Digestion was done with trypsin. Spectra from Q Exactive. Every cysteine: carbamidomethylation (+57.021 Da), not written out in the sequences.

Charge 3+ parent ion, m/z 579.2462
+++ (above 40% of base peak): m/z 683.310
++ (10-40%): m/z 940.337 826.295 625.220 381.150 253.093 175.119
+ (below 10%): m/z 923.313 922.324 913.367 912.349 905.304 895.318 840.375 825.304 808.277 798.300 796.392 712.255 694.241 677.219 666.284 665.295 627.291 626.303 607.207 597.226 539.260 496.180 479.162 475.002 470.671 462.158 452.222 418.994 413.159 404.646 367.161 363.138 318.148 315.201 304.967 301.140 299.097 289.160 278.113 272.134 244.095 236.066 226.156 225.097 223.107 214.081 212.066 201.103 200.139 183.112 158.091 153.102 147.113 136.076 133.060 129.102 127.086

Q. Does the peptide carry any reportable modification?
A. No, there is none to report.

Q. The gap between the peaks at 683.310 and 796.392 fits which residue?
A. The spacing comes out at 113.082. That corresponds to leucine or isoleucine (L/I), residue mass 113.084.

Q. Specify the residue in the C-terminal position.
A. Arginine [R].

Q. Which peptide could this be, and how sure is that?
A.
1) DHQDESNNIGSSYNR 99%

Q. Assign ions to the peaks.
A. 136.076: imm. Y, 158.091: y_1-NH3, 175.119: y_1, 225.097: a_2, 244.095: internal-QD, 253.093: b_2, 272.134: y_2-NH3, 278.113: internal-YN, 289.160: y_2, 363.138: b_3-H2O, 381.150: b_3, 404.646: b_7-H2O++, 452.222: y_3, 462.158: b_8-NH3++, 470.671: b_8++, 496.180: b_4, 539.260: y_4, 597.226: a_5, 607.207: b_5-H2O, 625.220: b_5, 665.295: y_6-H2O, 666.284: y_6-NH3, 683.310: y_6, 694.241: b_6-H2O, 712.255: b_6, 796.392: y_7, 798.300: a_7, 808.277: b_7-H2O, 826.295: b_7, 922.324: b_8-H2O, 923.313: b_8-NH3, 940.337: b_8

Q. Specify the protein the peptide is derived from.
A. PDZ and LIM domain protein Zasp (DPMN_030917, A0A9D4RIS3), residues 135 to 149.